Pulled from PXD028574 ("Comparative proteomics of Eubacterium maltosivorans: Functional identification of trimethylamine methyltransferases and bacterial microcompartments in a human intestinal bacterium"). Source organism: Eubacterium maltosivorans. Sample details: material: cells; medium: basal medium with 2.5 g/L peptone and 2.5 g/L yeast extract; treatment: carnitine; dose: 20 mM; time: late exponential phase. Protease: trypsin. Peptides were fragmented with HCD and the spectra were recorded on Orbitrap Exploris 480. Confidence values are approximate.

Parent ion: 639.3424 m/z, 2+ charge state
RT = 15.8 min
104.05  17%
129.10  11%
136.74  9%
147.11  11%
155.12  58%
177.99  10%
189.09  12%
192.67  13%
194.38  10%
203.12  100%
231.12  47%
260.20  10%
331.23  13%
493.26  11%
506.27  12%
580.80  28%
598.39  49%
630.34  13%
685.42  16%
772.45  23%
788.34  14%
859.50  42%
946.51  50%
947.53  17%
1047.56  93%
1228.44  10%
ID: VMTSSSSPGIALK [secure]
Mods: none
Elemental formula: C54H96N14O19S
Calculated monoisotopic mass: 1276.6697 Da
Error: +0.4 ppm
Bonds covered: 9 of 12
Source protein: 3-methyl-2-oxobutanoate dehydrogenase subunit VorB (CPZ25_019420, A0A4P9CEP2)
Taxon: Eubacterium maltosivorans
Residues whose order the peaks leave open: V1-M2, P8-I10
Annotated peaks: 203.12 a2, 1047.56 y11, 946.51 y10, 598.39 y6, 231.12 b2, 859.50 y9, 580.80 y12-H2O++, 772.45 y8, 104.05 imm. M, 685.42 y7, 630.34 precursor-H2O++, 331.23 y3, 189.09 internal TS, 147.11 y1, 129.10 y1-H2O, 260.20 y2